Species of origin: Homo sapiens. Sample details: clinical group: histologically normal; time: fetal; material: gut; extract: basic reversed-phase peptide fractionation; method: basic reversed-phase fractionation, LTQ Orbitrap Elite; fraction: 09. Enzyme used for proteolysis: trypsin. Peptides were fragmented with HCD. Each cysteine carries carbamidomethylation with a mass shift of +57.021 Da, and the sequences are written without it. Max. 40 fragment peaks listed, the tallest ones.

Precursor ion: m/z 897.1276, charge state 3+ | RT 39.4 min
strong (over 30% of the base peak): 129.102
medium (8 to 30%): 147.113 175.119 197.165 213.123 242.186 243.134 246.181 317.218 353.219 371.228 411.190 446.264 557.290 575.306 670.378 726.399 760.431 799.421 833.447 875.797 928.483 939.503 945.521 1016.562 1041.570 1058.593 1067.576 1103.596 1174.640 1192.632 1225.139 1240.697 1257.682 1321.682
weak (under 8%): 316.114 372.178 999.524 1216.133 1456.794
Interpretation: KLEGELEELKAQM[+15.9949]ASAGQGKEEAVK
Assignment confidence: firm, 99%
Also possible: none
Modifications: oxidation on M13
Calculated mass: 2688.3640 Da
Share of listed intensity explained: 55%
Cleavages seen: 12 of 24
Measured neutral mass: 2688.361 Da
Order not fixed by the main ion series: K1-L2, G4-E5, E8-A11, Q12-Q18, G19-K20
Identified fragments:
* 129.102 = y1-H2O
* 147.113 = y1
* 875.797 = precursor-CH4SO+++
* 242.186 = b2
* 371.228 = b3
* 557.290 = b5
* 317.218 = y3
* 928.483 = y9-NH3
* 799.421 = b7
* 575.306 = y5
* 760.431 = y7
* 670.378 = b6
* 446.264 = y4
* 1240.697 = b11
* 246.181 = y2
* 353.219 = b3-H2O
* 372.178 = ELE internal
* 316.114 = EGE internal
* 999.524 = y10-NH3